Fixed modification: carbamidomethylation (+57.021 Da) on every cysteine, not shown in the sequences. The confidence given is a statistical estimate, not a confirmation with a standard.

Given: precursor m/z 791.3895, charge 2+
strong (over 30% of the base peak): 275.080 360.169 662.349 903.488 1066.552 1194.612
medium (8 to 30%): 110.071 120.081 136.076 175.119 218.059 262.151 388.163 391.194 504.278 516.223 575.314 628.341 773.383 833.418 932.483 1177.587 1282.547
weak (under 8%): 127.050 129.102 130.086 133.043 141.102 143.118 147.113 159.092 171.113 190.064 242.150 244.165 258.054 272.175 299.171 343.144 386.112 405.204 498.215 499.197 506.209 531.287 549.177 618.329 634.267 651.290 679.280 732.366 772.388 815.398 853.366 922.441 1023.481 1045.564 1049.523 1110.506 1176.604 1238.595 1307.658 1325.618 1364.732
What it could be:
1. CGGIQYLQSAIESR (almost certain, 99%)
Molecular formula: C66H108N20O23S | Theoretical neutral mass: 1580.7617 Da | Share of listed intensity explained: 74% | Backbone bonds with an ion: 11 of 13 | Measured neutral mass: 1580.764 Da | Order taken from the database: C1-G2, L7-Q8
Fragment matches:
* 133.043 = a1
* 136.076 = imm. Y
* 143.118 = internal GI-CO
* 171.113 = internal GI
* 175.119 = y1
* 190.064 = a2
* 218.059 = b2
* 242.150 = internal IQ
* 262.151 = y2
* 275.080 = b3
* 299.171 = internal GIQ
* 360.169 = a4
* 388.163 = b4
* 391.194 = y3
* 498.215 = b5-H2O
* 499.197 = b5-NH3
* 504.278 = y4
* 516.223 = b5
* 575.314 = y5
* 651.290 = a6
* 662.349 = y6
* 679.280 = b6
* 772.388 = y7-H2O
* 773.383 = y7-NH3
* 903.488 = y8
* 1049.523 = y9-NH3
* 1066.552 = y9
* 1176.604 = y10-H2O
* 1177.587 = y10-NH3
* 1194.612 = y10

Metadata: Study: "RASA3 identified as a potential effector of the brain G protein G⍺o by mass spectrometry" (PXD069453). The origin of the sample is Mus musculus. The digesting enzyme was trypsin. Source instrument: Q Exactive Plus.